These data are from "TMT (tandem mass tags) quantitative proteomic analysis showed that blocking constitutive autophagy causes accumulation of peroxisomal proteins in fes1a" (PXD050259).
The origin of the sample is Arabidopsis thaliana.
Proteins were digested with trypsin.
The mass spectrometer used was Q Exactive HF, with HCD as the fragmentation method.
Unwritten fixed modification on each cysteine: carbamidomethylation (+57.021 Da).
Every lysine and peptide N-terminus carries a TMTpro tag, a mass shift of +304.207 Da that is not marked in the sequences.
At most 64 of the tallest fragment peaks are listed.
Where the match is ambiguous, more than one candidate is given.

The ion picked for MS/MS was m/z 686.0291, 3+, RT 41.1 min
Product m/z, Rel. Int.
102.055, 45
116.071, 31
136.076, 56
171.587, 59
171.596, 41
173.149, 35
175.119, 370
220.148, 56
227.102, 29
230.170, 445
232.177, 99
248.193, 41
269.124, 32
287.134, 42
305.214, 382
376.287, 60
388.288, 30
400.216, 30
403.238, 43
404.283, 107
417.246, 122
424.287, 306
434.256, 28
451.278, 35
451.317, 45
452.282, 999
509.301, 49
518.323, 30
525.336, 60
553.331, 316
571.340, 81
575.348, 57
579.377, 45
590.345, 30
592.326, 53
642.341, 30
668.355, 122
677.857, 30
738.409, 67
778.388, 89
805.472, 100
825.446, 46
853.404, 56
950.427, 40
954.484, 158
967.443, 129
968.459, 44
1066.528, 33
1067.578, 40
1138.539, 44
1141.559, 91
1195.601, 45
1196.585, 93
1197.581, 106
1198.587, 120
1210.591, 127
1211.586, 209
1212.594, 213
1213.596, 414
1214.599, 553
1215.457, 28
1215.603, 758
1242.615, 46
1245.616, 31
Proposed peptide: EASADASSDLPEKQ
Reliability: 0.45
Other candidates: something unlisted (0.55)
Measured neutral mass: 2055.065 Da
Fragment ions: {"y2": 579.377, "y4": 805.472, "y4^2": 403.238, "b1": 434.256, "b3": 592.326, "b5": 778.388, "imm E": 102.055, "whole tag": 305.214}